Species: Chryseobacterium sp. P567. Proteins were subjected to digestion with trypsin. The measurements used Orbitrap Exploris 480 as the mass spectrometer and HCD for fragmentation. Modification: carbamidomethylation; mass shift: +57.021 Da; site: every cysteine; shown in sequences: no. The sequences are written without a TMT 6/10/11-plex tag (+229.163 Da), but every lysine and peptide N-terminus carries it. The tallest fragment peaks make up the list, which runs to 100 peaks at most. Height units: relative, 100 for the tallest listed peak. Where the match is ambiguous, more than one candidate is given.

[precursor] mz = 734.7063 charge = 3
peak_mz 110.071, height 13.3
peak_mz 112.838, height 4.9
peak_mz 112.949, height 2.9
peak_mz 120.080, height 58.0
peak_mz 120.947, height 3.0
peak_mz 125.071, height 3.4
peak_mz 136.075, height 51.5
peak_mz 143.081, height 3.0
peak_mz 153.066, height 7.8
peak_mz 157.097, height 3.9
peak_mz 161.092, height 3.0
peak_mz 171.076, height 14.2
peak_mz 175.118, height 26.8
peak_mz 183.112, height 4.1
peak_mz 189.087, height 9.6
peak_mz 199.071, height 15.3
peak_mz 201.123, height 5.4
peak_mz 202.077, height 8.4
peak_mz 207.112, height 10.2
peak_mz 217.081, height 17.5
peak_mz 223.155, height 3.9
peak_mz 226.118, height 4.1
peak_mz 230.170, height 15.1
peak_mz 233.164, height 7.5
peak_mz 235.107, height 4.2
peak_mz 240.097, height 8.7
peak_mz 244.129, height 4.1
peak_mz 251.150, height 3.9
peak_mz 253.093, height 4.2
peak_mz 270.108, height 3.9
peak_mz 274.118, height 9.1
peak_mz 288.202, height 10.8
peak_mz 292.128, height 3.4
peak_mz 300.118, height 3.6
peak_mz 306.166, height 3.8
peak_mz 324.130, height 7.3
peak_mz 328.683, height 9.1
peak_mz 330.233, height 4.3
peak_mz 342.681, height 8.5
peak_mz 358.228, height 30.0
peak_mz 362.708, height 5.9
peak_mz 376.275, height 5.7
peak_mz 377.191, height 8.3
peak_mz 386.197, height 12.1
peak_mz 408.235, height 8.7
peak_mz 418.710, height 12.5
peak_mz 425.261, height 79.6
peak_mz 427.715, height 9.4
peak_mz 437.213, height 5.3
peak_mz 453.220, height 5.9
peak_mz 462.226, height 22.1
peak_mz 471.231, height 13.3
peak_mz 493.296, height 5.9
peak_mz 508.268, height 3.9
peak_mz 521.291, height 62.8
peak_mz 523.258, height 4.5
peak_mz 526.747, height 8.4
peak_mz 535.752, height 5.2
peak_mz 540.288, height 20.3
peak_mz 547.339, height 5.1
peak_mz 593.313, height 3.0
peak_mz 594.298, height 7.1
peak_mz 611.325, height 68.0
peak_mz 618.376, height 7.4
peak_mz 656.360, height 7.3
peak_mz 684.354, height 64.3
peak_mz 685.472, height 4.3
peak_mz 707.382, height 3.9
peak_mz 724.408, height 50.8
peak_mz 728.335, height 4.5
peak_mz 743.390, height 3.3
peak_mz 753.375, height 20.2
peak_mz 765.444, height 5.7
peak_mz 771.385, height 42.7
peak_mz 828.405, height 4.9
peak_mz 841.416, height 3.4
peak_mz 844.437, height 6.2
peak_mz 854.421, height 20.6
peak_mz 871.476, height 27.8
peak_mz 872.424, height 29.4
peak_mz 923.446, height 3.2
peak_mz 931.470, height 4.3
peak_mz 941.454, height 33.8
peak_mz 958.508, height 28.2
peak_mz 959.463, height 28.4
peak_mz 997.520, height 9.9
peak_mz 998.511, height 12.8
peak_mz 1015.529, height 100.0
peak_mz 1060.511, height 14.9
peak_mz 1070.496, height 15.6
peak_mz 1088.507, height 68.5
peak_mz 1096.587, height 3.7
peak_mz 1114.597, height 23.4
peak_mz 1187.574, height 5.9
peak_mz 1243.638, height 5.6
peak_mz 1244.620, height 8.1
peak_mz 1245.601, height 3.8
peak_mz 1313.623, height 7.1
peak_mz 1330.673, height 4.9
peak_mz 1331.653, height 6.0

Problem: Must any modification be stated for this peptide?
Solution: Modifications to report: none.

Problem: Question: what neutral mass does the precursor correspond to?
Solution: Using (m/z − 1.00728) × 3, the mass is 2201.097 Da.

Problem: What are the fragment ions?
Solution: 110.071 is imm H, 120.080 is imm F, 136.075 is imm Y, 157.097 is int VG, 161.092 is int ST-CO, 171.076 is int ST-H2O, 175.118 is y1, 189.087 is int ST, 199.071 is int SE-H2O, 207.112 is int SF-CO, 217.081 is int SE, 223.155 is int HI-CO, 226.118 is int VGS-H2O, 230.170 is tag ion, 235.107 is int SF, 244.129 is int VGS, 251.150 is int HI, 253.093 is int DH, 274.118 is int GSF-H2O, 288.202 is y2, 292.128 is int GSF, 306.166 is y5++, 324.130 is int ADH, 330.233 is a1, 358.228 is b1, 362.708 is y6++, 408.235 is y3-NH3, 425.261 is y3, 437.213 is int IADH, 493.296 is a2, 508.268 is y9++, 521.291 is b2, 523.258 is y4-NH3, 540.288 is y4, 593.313 is y5-H2O, 594.298 is y5-NH3, 611.325 is y5, 656.360 is a3, 684.354 is b3, 707.382 is y6-NH3, 724.408 is y6, 743.390 is a4, 753.375 is b4-H2O, 771.385 is b4, 841.416 is y15++, 854.421 is b5-H2O, 871.476 is y7, 931.470 is a6, 941.454 is b6-H2O, 958.508 is y8, 959.463 is b6, 997.520 is y9-H2O, 998.511 is y9-NH3, 1015.529 is y9, 1060.511 is a7, 1070.496 is b7-H2O, 1088.507 is b7, 1096.587 is y10-H2O, 1114.597 is y10, 1187.574 is b8, 1243.638 is y11, 1313.623 is b10-H2O, 1330.673 is y12

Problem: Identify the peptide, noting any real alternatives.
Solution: QYYSTSEVGSFIADHIR
Confidence in the match: confident
Next best: none in contention

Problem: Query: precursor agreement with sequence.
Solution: +0.7 ppm, based on a calculated m/z of 734.7058.

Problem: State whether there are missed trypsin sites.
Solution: None were missed.

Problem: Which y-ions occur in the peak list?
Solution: y1, y2, y3, y4, y5, y6, y7, y8, y9, y10, y11, y12 and y15.